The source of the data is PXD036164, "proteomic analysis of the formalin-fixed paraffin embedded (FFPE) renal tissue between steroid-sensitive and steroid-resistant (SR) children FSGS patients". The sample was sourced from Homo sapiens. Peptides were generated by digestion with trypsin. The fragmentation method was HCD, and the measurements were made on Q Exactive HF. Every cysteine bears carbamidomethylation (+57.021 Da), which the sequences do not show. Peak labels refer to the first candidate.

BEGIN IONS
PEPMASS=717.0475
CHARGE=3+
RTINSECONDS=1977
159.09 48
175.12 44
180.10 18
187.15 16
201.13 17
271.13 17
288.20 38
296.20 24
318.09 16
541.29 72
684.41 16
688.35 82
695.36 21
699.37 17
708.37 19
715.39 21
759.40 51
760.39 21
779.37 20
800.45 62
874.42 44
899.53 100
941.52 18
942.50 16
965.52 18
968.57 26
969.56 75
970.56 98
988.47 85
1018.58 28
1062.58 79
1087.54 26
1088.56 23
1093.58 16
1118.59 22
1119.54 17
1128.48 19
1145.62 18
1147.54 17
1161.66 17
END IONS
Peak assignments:
175.12	y1+
541.29	y5+
688.35	y6+
759.40	y7+
874.42	y8+
988.47	y9+
1087.54	y10+
800.45	b8+
899.53	b9+
1062.58	b10+
1161.66	b11+
201.13	internal SL
First choice: ASLSK(me2)LGDVYVNDAFGTAHR
Estimated probability: 35%
Precursor neutral mass: 2148.121 Da